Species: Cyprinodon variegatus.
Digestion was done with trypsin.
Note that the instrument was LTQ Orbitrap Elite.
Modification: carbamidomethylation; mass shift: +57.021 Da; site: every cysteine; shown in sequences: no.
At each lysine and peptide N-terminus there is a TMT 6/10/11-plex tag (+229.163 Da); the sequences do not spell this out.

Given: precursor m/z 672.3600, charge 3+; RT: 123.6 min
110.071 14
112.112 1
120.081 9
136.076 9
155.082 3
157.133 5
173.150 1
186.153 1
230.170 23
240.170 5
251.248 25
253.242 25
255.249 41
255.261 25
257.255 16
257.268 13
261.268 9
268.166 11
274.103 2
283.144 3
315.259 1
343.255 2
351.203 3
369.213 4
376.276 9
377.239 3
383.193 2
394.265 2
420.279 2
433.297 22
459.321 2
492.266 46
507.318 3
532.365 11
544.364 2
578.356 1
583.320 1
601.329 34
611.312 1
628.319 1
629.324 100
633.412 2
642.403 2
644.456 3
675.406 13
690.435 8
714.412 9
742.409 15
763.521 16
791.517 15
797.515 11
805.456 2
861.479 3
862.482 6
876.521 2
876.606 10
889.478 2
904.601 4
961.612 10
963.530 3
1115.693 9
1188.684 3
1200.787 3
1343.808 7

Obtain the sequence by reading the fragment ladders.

Precursor neutral mass is 2014.058 Da (m/z 672.3600, charge state 3+).

Series: y; read from: C-terminus; start: water plus a proton (19.018):
y1 376.276: +357.258 = K(+229.16)
y2 433.297: +57.021 = G
y3 532.365: +99.068 = V
y4 633.412: +101.047 = T
y5 690.435: +57.023 = G
y6 805.456: +115.021 = tentatively D
y7 862.482: +57.026 = G
y8 963.530: +101.048 = T
Beyond the last y ion, up to the whole peptide (MH+): 1051.54 = an open gap

The b ladder begins at 1.007 (a proton) and is read from the N-terminus:
b1 377.239: +376.232 = F with the terminal +229.16
b2 492.266: +115.027 = D
b3 629.324: +137.058 = H
b4 742.409: +113.085 = L/I
b5 889.478: +147.069 = F

Between the cleavages of b 889.478 and y 963.530, by the precursor mass: 163.06 = Y

What the steps support is FDHLFYTG[115.021]GTVGK; they leave the rest open. L stands for leucine or isoleucine, which have the same mass.

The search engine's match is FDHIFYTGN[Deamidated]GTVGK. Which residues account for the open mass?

115.021: N[Deamidated], 115.027 by calculation
Whole peptide: calculated 2014.057 Da, measured 2014.058.

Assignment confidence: 0.99
Labelled peaks: {"y1+": 376.276, "y2+": 433.297, "y3+": 532.365, "y4+": 633.412, "y5+": 690.435, "y6+": 805.456, "y7+": 862.482, "y8+": 963.530, "b1+": 377.239, "b2+": 492.266, "b3+": 629.324, "b4+": 742.409, "b5+": 889.478, "b3-H2O+": 611.312, "a3+": 601.329, "a4+": 714.412, "a5+": 861.479, "internal-TGN[Deamidated]": 274.103, "H immonium": 110.071, "F immonium": 120.081, "Y immonium": 136.076, "tag ion": 230.170}